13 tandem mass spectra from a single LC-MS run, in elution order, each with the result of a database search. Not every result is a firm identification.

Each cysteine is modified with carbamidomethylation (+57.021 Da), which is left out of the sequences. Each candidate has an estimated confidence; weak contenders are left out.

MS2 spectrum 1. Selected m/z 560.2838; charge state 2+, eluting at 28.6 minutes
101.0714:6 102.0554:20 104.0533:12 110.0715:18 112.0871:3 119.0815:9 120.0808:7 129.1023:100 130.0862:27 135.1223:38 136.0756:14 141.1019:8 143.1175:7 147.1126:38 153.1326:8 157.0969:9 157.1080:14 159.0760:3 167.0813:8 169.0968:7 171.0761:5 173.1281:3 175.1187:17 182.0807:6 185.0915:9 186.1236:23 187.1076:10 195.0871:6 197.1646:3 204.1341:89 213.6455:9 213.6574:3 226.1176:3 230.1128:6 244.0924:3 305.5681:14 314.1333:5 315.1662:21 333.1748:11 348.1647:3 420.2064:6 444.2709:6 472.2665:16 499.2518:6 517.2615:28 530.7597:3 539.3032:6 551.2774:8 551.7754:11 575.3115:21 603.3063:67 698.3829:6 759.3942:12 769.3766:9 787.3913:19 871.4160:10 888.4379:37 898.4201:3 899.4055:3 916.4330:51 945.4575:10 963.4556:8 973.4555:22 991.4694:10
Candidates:
1. RPAFMPSEGK (confidence 0.99)
Molecular formula: C49H78N14O14S; Calculated mass: 1118.5543 Da; Residues whose order the peaks leave open: P2-F4
Assigned peaks:
Imm-E: 102.06
Imm-M: 104.05
Imm-R-NH3: 112.09
Imm-F: 120.08
y1-H2O: 129.10
y1-NH3: 130.09
internal PA-CO: 141.10
y1: 147.11
internal PS-CO: 157.10
internal PS-H2O: 167.08
internal PA: 169.10
internal PS: 185.09
y2-H2O: 186.12
y2-NH3: 187.11
y2: 204.13
internal PSE: 314.13
y3-H2O: 315.17
y3: 333.17
y4: 420.21
a4: 444.27
b4: 472.27
y5-H2O: 499.25
y5: 517.26
precursor-H2O^2+: 551.28
precursor-NH3^2+: 551.78
a5: 575.31
b5: 603.31
a7: 759.39
b7-H2O: 769.38
b7: 787.39
a8: 888.44
b8-H2O: 898.42
b8-NH3: 899.41
b8: 916.43
y9-H2O: 945.46
y9: 963.46
b9: 973.46

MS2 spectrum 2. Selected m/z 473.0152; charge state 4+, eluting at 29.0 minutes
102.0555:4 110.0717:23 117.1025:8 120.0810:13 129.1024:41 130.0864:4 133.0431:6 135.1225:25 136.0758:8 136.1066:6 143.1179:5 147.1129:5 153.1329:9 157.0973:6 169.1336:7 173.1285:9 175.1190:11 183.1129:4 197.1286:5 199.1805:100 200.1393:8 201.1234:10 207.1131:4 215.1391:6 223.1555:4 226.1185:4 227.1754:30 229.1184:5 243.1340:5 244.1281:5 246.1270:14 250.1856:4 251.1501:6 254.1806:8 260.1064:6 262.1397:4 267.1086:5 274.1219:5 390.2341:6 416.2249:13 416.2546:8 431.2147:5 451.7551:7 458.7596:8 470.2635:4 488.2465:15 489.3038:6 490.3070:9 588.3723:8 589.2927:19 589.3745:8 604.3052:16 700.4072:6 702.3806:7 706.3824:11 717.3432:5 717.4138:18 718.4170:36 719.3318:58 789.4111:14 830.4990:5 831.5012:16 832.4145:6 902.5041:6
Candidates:
1. VCLLHEK[Label:13C(6)]TPVSEHVTK[Label:13C(6)] (confidence 0.85)
Molecular formula: C70[13C]12H137N23O25S; Calculated mass: 1888.0279 Da; Protein: Albumin (Alb, P07724); Residues whose order the peaks leave open: V1-C2, H5-T8, P9-V10, S11-E12, H13-V14
Assigned peaks:
Imm-E: 102.06
Imm-H: 110.07
Imm-C(cam): 133.04
y1-H2O: 135.12
y1-NH3: 136.11
y1: 153.13
y2: 254.18
b2: 260.11
y8^2+: 451.76
y4: 490.31
y12^2+: 702.38
y6: 706.38
y8: 902.50

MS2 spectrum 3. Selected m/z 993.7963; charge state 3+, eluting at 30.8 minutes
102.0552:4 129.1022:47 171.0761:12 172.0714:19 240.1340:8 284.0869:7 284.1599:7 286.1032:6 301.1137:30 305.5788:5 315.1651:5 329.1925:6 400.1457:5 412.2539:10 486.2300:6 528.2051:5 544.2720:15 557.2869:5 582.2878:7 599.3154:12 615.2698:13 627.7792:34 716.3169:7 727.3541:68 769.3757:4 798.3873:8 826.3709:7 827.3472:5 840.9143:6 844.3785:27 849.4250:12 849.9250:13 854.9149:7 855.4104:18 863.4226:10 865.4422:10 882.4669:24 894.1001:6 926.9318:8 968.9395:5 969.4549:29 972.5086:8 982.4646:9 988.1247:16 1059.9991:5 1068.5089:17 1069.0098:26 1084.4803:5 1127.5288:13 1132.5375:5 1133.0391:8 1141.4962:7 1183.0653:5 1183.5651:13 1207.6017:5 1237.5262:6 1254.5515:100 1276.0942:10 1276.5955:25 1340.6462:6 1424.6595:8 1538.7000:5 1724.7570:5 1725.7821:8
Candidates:
1. NGEKGETGAP[Oxidation]GLKGENGLP[Oxidation]GDNGAP[Oxidation]GPMGPR (confidence 0.70)
Assigned peaks:
Imm-E: 102.06
internal P[Oxidation]G: 171.08
b2: 172.07
b3-NH3: 284.09
internal P[Oxidation]GL: 284.16
internal P[Oxidation]GD: 286.10
b3: 301.11
internal GEK: 315.17
y3: 329.19
internal P[Oxidation]GDN: 400.15
internal P[Oxidation]GLK: 412.25
b5: 486.23
internal P[Oxidation]GDNGA: 528.21
y5: 557.29
b6: 615.27
y13^2+: 627.78
b7: 716.32
y7: 727.35
y8: 798.39
b9-H2O: 826.37
b9-NH3: 827.35
b9: 844.38
b18-NH3^2+: 854.91
y9: 855.41
b18^2+: 863.42
y19^2+: 926.93
y10: 969.45
precursor-NH3^3+: 988.12
y22-NH3^2+: 1060.00
y22^2+: 1068.51
y22^2+ isotope: 1069.01
y11: 1084.48
b12: 1127.53
y24^2+: 1132.54
y24^2+ isotope: 1133.04
y12: 1141.50
y25^2+: 1183.07
y25^2+ isotope: 1183.57
y13-NH3: 1237.53
y13: 1254.55
y27^2+: 1276.09
y27^2+ isotope: 1276.60
y15: 1424.66
y16: 1538.70
y18: 1724.76

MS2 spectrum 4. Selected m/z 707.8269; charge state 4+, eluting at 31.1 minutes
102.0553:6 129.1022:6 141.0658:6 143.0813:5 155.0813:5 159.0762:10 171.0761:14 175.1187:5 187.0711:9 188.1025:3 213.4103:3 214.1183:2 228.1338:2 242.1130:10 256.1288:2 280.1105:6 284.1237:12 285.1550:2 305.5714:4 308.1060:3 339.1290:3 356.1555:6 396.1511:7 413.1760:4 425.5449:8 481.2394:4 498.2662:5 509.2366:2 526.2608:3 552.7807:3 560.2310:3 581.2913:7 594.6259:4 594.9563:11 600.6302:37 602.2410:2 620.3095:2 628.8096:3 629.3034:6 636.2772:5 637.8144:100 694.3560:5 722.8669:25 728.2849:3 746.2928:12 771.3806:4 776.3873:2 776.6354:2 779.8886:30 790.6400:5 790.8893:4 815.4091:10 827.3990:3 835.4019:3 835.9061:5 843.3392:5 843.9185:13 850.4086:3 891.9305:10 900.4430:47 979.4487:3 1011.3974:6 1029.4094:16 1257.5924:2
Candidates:
1. GEDGKDGSPGEP[Oxidation]GANGLP[Oxidation]GAAGERGPSGFR (confidence 0.90)
Molecular formula: C115H178N38O46; Calculated mass: 2827.2757 Da; Protein: Collagen alpha-1(III) chain (Col3a1, P08121); Residues whose order the peaks leave open: G1-E2, D3-D6, G7-S8, G10-E11, A20-R24, G25-F29
Assigned peaks:
Imm-E: 102.06
internal AA: 143.08
internal PG: 155.08
a2: 159.08
internal P[Oxidation]G: 171.08
y1: 175.12
b2: 187.07
internal GSP: 242.11
internal PGE: 284.12
internal NGL: 285.16
internal P[Oxidation]GAN: 356.16
b9-H2O^2+: 413.18
y13^3+: 425.54
internal P[Oxidation]GANGL: 526.26
y11^2+: 552.78
y12^2+: 581.29
y19^3+: 600.63
b6: 602.24
y6: 620.31
y13-H2O^2+: 628.81
y13-NH3^2+: 629.30
y13^2+: 637.81
y14^2+: 694.36
y15^2+: 722.87
b8-H2O: 728.28
b8: 746.29
y16-NH3^2+: 771.38
y16^2+: 779.89
y17^2+: 815.41
y18-NH3^2+: 835.40
y18-NH3^2+ isotope: 835.91
b9: 843.34
y18^2+: 843.92
y19-NH3^2+: 891.93
y19^2+: 900.44
b11-H2O: 1011.40
b11: 1029.41
y13-NH3: 1257.59

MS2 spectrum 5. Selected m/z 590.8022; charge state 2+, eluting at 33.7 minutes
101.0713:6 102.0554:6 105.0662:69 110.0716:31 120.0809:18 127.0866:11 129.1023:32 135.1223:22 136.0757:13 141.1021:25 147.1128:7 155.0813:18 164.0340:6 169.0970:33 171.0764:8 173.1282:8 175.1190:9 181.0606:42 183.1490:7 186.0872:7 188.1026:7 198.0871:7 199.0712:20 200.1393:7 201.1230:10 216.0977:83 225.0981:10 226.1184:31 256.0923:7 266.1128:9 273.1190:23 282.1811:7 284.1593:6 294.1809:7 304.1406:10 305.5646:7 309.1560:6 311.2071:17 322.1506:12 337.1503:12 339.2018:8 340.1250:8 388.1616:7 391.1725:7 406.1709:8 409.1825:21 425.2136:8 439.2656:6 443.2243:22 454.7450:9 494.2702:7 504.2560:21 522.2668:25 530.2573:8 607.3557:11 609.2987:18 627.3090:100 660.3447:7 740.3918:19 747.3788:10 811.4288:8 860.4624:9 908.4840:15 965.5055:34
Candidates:
1. SQGPALPSHSLS (confidence 0.99)
Molecular formula: C50H81N15O18; Calculated mass: 1179.5884 Da; Protein: Matrix extracellular phosphoglycoprotein (Mepe, Q8K4L6); Residues whose order the peaks leave open: S1-Q2, H9-S12
Assigned peaks:
Imm-Q: 101.07
Imm-H: 110.07
internal GP-CO: 127.09
internal PA-CO: 141.10
internal GP: 155.08
internal PA: 169.10
internal QG: 186.09
a2: 188.10
b2-H2O: 198.09
b2-NH3: 199.07
y2-H2O: 201.12
b2: 216.10
internal SH: 225.10
internal GPA: 226.12
b3-NH3: 256.09
b3: 273.12
internal PAL: 282.18
internal PSH-H2O: 304.14
internal PSH: 322.15
internal GPAL: 339.20
internal PSHS: 409.18
y4-H2O: 425.21
y4: 443.22
y9^2+: 454.75
internal PSHSL: 522.27
y5: 530.26
y6-H2O: 609.30
y6: 627.31
y7: 740.39
y8: 811.43
y9: 908.48
y10: 965.51

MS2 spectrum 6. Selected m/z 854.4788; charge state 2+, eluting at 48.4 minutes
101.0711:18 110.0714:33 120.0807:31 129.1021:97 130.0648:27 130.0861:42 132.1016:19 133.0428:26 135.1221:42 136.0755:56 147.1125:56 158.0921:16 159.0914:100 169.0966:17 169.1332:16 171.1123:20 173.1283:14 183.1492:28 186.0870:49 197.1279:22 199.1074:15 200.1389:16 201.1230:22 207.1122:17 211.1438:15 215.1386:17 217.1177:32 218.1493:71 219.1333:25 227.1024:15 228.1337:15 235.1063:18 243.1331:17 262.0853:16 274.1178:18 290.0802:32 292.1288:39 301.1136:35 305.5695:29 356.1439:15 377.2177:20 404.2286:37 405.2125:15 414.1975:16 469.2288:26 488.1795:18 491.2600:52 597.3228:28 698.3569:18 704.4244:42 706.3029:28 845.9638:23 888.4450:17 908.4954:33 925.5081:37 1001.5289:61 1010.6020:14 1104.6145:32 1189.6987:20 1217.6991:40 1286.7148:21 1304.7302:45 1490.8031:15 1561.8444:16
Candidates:
1. NADIAGRPLPVISWAK (confidence 0.99)
Molecular formula: C78H126N22O21; Calculated mass: 1706.9468 Da; Protein: Titin (Ttn, A2ASS6); Residues whose order the peaks leave open: N1-A2, A5-R7, P8-L9, P10-V11
Assigned peaks:
y1-H2O: 129.10
y1-NH3: 130.09
y1: 147.11
a2: 158.09
Imm-W: 159.09
internal PV-CO: 169.13
internal PL-CO: 183.15
b2: 186.09
internal PV: 197.13
y2-H2O: 200.14
y2-NH3: 201.12
internal PL: 211.14
y2: 218.15
internal SW: 274.12
b3: 301.11
y3: 404.23
b4: 414.20
y4: 491.26
b7: 698.36
y13^2+: 704.42
precursor-NH3^2+: 845.96
b9: 908.50
y9: 1010.60
b11: 1104.61
a12: 1189.70
b12: 1217.70
b13-H2O: 1286.71
b13: 1304.73
b14: 1490.80
b15: 1561.84

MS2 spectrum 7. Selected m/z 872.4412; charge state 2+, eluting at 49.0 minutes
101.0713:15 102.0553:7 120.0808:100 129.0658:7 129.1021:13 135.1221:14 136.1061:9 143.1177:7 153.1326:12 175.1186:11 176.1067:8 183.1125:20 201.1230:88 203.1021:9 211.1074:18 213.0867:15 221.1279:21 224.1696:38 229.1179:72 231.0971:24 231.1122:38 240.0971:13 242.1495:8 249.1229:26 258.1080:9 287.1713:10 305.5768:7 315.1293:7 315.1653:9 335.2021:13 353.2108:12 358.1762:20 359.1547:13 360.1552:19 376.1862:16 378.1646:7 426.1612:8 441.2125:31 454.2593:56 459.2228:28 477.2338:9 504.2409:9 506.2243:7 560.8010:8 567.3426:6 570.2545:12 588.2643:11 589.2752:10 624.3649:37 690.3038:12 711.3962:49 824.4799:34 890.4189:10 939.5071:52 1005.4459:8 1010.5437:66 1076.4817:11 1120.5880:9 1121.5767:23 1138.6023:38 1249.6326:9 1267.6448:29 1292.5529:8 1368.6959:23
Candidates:
1. EVFTEQADLSGITEAK[Label:13C(6)] (confidence 0.99)
Molecular formula: C69[13C]6H120N18O29; Calculated mass: 1742.8670 Da; Protein: Serine (or cysteine) peptidase inhibitor, clade A, member 3K (Serpina3k, A0A0R4J0I1); Residues whose order the peaks leave open: E1-V2
Assigned peaks:
Imm-Q: 101.07
a1: 102.06
Imm-F: 120.08
y1-H2O: 135.12
y1-NH3: 136.11
y1: 153.13
a2: 201.12
internal TE-CO: 203.10
b2-H2O: 211.11
internal TE-H2O: 213.09
internal FT-CO: 221.13
y2: 224.17
b2: 229.12
internal TE: 231.10
internal FT-H2O: 231.11
internal EQ-H2O: 240.10
internal FT: 249.12
internal EQ: 258.11
internal QAD: 315.13
y3-H2O: 335.20
y3: 353.21
b3-H2O: 358.18
internal TEQ: 359.15
internal FTE-H2O: 360.16
b3: 376.19
internal FTE: 378.16
y4: 454.26
b4-H2O: 459.22
b4: 477.23
internal FTEQ: 506.22
y11-H2O^2+: 560.80
y5: 567.34
b5-H2O: 588.26
y6: 624.36
y7: 711.40
y8: 824.48
y9: 939.51
y10: 1010.54
y11-H2O: 1120.59
y11-NH3: 1121.58
y11: 1138.60
y12-H2O: 1249.63
y12: 1267.64
y13: 1368.70

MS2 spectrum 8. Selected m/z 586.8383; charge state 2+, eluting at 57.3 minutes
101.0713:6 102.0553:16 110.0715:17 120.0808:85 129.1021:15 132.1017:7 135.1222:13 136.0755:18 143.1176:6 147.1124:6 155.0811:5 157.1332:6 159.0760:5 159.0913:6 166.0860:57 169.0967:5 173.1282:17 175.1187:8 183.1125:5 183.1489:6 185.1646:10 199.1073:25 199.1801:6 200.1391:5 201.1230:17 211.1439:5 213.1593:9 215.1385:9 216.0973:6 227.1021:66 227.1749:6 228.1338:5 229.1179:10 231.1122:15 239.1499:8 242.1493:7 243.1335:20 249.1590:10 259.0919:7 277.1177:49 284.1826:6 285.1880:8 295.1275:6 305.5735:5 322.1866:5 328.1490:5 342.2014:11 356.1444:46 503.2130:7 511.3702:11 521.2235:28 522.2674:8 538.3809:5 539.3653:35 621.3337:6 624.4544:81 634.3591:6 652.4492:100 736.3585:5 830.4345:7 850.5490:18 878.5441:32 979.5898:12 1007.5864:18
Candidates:
1. VRLGLIPEEF (confidence 0.75)
Assigned peaks:
Imm-E: 102.06
Imm-F: 120.08
y1: 166.09
b2-NH3: 239.15
y2-H2O: 277.12
y2: 295.13
internal PEE: 356.14
y4-H2O: 503.21
a5: 511.37
y4: 521.22
b5: 539.37
a6: 624.45
b6: 652.45
a8: 850.55
b8: 878.54
a9: 979.59
b9: 1007.59

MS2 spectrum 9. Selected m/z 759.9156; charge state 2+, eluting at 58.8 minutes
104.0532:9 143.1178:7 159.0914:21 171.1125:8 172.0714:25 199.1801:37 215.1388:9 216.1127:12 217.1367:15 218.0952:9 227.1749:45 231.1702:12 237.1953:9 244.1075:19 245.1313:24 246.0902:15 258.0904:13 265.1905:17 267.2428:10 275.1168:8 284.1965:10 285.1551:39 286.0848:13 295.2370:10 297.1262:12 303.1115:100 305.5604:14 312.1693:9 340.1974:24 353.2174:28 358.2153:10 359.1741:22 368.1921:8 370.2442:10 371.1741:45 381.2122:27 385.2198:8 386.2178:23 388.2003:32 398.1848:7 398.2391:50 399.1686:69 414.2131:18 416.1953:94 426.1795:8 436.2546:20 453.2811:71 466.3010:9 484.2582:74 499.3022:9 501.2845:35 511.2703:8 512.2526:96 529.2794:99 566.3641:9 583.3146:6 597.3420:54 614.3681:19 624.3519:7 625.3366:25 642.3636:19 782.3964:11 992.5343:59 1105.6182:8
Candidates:
1. GIGWIPIGSLDQEK[Label:13C(6)] (confidence 0.55)
Assigned peaks:
a2: 143.12
Imm-W: 159.09
b2: 171.11
a4: 386.22
b4: 414.21
b6: 624.35
y7: 782.40
y9: 992.53
y10: 1105.62

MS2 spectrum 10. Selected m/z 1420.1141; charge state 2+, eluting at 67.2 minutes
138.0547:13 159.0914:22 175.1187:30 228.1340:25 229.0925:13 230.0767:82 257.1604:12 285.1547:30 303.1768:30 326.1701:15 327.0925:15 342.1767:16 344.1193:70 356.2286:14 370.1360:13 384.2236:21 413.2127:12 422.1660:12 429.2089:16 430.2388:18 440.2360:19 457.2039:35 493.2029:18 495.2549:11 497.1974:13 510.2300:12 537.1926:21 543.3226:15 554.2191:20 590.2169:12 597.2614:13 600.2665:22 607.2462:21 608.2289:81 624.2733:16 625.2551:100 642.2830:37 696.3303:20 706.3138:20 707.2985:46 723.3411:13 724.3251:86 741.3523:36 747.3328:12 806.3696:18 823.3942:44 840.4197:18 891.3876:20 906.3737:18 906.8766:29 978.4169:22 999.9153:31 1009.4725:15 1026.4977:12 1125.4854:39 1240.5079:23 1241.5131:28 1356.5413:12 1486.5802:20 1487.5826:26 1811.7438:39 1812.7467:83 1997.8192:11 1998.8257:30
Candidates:
1. DNNLGGAVVWPLDMDDFSGSFCHQR picked at isotope +2 (confidence 0.90)
Molecular formula: C122H177N35O40S2; Calculated mass: 2836.2333 Da; Protein: Chitinase-like protein 3 (Chil3, O35744); Residues whose order the peaks leave open: D1-N2, G5-A7, P11-D13, M14-D15, G19-S20
Assigned peaks:
Imm-W: 159.09
y1: 175.12
internal NL: 228.13
internal NN: 229.09
b2: 230.08
internal NLG: 285.15
y2: 303.18
internal PLD: 326.17
b3-NH3: 327.09
internal NNL: 342.18
b3: 344.12
a4: 429.21
y3: 440.24
b4: 457.20
b5-NH3: 497.20
b6-NH3: 554.22
y4: 600.27
b7-H2O: 624.27
b7-NH3: 625.26
b7: 642.28
b8-H2O: 723.34
b8-NH3: 724.33
b8: 741.35
y5: 747.33
b9-NH3: 823.39
b9: 840.42
y7: 891.39
y15^2+: 906.37
y15^2+ isotope: 906.88
y8: 978.42
b10-NH3: 1009.47
b10: 1026.50
y9: 1125.49
y10: 1240.51
y10 isotope: 1241.51
y12: 1486.58
y12 isotope: 1487.58
y15: 1811.74
y15 isotope: 1812.75
y16: 1997.82
y16 isotope: 1998.83

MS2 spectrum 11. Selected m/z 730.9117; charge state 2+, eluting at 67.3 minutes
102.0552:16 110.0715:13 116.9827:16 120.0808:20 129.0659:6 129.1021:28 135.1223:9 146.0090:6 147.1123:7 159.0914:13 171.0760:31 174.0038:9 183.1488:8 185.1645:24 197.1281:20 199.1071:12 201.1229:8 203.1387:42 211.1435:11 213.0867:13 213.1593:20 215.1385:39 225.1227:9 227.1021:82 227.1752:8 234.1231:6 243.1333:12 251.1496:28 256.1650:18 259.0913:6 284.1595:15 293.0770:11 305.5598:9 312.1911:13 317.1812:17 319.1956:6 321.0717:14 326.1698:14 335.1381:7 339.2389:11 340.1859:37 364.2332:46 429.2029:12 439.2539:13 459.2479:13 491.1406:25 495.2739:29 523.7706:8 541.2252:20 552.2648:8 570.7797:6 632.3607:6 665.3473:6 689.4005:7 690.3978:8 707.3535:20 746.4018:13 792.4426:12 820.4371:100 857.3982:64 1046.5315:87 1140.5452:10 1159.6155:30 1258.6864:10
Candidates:
1. IHIMPDIPEIVLA (confidence 0.99)
Molecular formula: C68H113N15O18S; Calculated mass: 1459.8109 Da; Protein: Nebulin (Neb, A0A571BF58); Residues whose order the peaks leave open: I1-H2, P5-D6, L12-A13
Assigned peaks:
Imm-E: 102.06
Imm-H: 110.07
y2: 203.14
b2: 251.15
internal PDI: 326.17
internal IPE: 340.19
b3: 364.23
internal PEIV: 439.25
b8^2+: 459.25
b4: 495.27
b9^2+: 523.77
internal PDIPE: 552.26
internal PDIPEI: 665.35
b6: 707.35
a7: 792.44
b7: 820.44
b9: 1046.53
b10: 1159.62
b11: 1258.69

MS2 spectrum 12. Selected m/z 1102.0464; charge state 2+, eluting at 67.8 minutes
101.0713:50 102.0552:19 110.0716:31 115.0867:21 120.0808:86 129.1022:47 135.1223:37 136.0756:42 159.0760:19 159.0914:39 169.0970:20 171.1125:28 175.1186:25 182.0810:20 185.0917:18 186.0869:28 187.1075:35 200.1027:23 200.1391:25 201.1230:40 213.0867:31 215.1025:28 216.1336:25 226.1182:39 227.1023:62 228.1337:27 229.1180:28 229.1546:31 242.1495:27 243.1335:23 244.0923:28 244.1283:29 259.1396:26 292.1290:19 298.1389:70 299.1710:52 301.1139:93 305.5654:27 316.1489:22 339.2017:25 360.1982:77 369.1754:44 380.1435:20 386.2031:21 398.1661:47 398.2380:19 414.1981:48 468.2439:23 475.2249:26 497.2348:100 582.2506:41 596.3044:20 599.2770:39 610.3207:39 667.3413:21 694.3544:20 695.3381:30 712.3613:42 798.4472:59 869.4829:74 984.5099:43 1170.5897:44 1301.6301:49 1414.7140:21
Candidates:
1. DVTRGSATLMWDAPLLDGGAR picked at isotope +1 (confidence 0.90)
Molecular formula: C94H152N28O31S; Calculated mass: 2201.0899 Da; Protein: Titin (Ttn, A2ASS6); Residues whose order the peaks leave open: D1-V2, R4-T8, P14-L16, G18-A20
Assigned peaks:
Imm-W: 159.09
y1: 175.12
internal GGA: 186.09
a2: 187.11
b2: 215.10
b3-H2O: 298.14
internal DGGA: 301.11
b3: 316.15
y4: 360.20
y5: 475.22
b6-NH3: 599.28
y8: 798.45
y9: 869.48
y10: 984.51
y11: 1170.59
y12: 1301.63
y13: 1414.71

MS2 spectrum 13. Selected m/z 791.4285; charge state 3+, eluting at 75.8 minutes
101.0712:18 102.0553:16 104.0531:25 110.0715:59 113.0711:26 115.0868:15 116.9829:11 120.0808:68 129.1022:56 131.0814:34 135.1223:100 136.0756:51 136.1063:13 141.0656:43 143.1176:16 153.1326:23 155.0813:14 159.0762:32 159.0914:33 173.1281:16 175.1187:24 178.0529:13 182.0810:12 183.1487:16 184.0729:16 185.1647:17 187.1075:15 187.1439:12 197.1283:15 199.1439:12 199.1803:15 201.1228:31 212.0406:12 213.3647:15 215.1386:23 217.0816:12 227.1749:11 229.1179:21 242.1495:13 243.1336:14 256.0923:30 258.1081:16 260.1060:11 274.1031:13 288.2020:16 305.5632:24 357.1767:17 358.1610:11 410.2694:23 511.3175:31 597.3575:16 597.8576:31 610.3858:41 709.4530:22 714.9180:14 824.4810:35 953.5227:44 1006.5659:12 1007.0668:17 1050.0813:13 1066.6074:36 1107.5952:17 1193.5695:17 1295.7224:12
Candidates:
1. GTDSGAQEVVK[Label:13C(6)]DILEDVVTSAVK[Label:13C(6)] (confidence 0.99)
Molecular formula: C88[13C]12H170N26O39; Calculated mass: 2371.2521 Da; Protein: Brefeldin A-inhibited guanine nucleotide-exchange protein 2 (Arfgef2, A2A5R2); Residues whose order the peaks leave open: G1-T2, G5-V10, K11-D12, S20-V22
Assigned peaks:
Imm-Q: 101.07
Imm-E: 102.06
a2: 131.08
y1-H2O: 135.12
y1-NH3: 136.11
b2-H2O: 141.07
y1: 153.13
b2: 159.08
y4-NH3^2+: 197.13
b3-H2O: 256.09
b3: 274.10
internal QEV: 357.18
internal LED: 358.16
y4: 410.27
y5: 511.32
y6: 610.39
y7: 709.45
y13^2+: 714.92
y8: 824.48
y9: 953.52
y19^2+: 1006.57
y19^2+ isotope: 1007.07
y20^2+: 1050.08
y10: 1066.61
y21^2+: 1107.60
b12: 1193.57

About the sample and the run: Species of origin: Mus musculus. Sample details: treatment: pulsed SILAC heavy lysine diet. The protein sample was treated with trypsin for digestion. Peptides were fragmented with HCD.